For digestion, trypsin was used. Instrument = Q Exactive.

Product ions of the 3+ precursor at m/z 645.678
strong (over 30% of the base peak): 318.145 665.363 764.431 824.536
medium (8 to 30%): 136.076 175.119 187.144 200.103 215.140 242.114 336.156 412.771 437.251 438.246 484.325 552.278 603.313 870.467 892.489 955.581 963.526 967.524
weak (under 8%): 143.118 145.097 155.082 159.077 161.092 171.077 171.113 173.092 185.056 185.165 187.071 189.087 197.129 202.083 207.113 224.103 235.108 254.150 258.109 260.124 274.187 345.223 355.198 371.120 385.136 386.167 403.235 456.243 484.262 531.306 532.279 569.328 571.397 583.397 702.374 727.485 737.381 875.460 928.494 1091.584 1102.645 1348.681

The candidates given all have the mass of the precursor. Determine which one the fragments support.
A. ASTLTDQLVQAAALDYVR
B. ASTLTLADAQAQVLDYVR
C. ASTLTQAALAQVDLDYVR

Result: B, ASTLTLADAQAQVLDYVR. The matched b and y ions number 7 for A, 12 for B and 8 for C.

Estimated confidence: 99%
Assigned peaks: y5 at 665.363, y6 at 764.431, y1 at 175.119, y8 at 963.526, y4 at 552.278, y3 at 437.251, b3-H2O at 242.114, y7 at 892.489, imm Y at 136.076, y7-NH3 at 875.460, y2 at 274.187, y9 at 1091.584, b2 at 159.077, b4-H2O at 355.198, internal ADAQ at 386.167, b3 at 260.124, b6-H2O at 569.328, b5-H2O at 456.243, internal ADA at 258.109, y12 at 1348.681
Apparently also in the isolation window: ELLSSYEFPGDDVPVIR [z=3] - y4 at 484.325, y5 at 583.397, y8 at 870.467, y9 at 967.524